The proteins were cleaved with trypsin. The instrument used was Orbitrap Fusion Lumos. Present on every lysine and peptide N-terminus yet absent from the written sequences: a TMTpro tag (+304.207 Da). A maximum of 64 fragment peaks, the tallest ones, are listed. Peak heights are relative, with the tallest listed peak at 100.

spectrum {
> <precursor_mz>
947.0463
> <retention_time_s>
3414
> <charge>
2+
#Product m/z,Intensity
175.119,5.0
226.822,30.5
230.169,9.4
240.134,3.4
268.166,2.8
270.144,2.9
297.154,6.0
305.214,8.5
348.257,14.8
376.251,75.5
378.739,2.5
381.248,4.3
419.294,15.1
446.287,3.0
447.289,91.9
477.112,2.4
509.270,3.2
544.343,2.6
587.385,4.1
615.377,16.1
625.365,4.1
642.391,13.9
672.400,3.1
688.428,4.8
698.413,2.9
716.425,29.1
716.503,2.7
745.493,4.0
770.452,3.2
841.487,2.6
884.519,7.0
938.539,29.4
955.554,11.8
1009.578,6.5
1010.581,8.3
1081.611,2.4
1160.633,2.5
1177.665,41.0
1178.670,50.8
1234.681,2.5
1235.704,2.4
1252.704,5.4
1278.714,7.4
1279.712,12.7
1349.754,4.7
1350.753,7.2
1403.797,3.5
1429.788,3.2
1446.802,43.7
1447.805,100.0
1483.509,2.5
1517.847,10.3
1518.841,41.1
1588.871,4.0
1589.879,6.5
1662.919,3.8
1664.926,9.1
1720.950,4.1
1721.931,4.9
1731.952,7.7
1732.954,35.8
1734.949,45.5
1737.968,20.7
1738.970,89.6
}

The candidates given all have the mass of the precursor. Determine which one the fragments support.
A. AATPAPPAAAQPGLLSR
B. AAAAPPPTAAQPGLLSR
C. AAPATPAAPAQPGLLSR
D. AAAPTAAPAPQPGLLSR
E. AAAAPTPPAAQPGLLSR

Choose C, AAPATPAAPAQPGLLSR. The b and y ions that match come to 11 for A, 9 for B, 18 for C, 14 for D and 11 for E.

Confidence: 99%
Identified fragments: y1 = 175.119 | internal-APA = 240.134 | internal-PGL = 268.166 | internal-PAT = 270.144 | internal-PAQ = 297.154 | tag ion = 305.214 | a1 = 348.257 | b1 = 376.251 | internal-PGLL = 381.248 | a2 = 419.294 | b2 = 447.289 | internal-PATPAA = 509.270 | b3 = 544.343 | a4 = 587.385 | b4 = 615.377 | y6-NH3 = 625.365 | y6 = 642.391 | a5 = 688.428 | b5-H2O = 698.413 | b5 = 716.425 | y7 = 770.452 | y8 = 841.487 | b7 = 884.519 | y9 = 938.539 | b8 = 955.554 | y10 = 1009.578 | y10 13C = 1010.581 | y12-NH3 = 1160.633 | y12 = 1177.665 | y12 13C = 1178.670 | b11-NH3 = 1234.681 | y13 = 1278.714 | y14 = 1349.754 | y14 13C = 1350.753 | y15-NH3 = 1429.788 | y15 = 1446.802 | y16 = 1517.847